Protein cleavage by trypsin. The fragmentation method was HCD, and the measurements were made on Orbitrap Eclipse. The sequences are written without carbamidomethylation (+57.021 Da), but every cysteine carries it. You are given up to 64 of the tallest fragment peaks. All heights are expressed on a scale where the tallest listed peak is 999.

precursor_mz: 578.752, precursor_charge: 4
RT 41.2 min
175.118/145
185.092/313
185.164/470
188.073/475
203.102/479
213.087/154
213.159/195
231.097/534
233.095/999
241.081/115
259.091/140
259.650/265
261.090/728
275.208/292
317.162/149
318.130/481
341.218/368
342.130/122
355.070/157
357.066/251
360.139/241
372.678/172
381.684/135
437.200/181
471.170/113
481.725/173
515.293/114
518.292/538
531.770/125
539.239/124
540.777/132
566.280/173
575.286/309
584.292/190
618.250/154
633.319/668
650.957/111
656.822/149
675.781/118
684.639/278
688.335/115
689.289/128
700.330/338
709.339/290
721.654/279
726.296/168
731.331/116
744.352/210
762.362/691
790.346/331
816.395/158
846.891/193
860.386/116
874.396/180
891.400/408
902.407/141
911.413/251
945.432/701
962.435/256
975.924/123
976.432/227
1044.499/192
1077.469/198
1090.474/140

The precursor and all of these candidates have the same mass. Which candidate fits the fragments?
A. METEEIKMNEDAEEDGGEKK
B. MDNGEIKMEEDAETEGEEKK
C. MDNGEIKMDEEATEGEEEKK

A
In terms of matched b and y ions, the counts are 21 for A, 2 for B and 2 for C.

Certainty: secure
What each peak is:
int(ET-CO)	203.102
int(ET-H2O)	213.087
int(ET)	231.097
a2	233.095
int(EE-H2O)	241.081
int(EE)	259.091
y5^2	259.650
b2	261.090
y2	275.208
y6^2	317.162
int(ETE-H2O)	342.130
int(ETE)	360.139
y7-H2O^2	372.678
y7^2	381.684
y8-H2O^2	437.200
y9^2	481.725
y5	518.292
y10^2	539.239
y6	633.319
y17^3	650.957
b11^2	675.781
y18^3	684.639
y13^2	726.296
y7-H2O	744.352
y7	762.362
y14^2	790.346
y15^2	846.891
y8	891.400
y16-H2O^2	902.407
y16^2	911.413
y9	962.435
y17^2	975.924
y17^2 iso1	976.432
y10	1077.469
Another precursor seems to contribute: IVEQDTMPPK/2 at m/z 579.30, with b2 213.159, y3 341.218, y6 688.335, y7 816.395, y8 945.432, y9 1044.499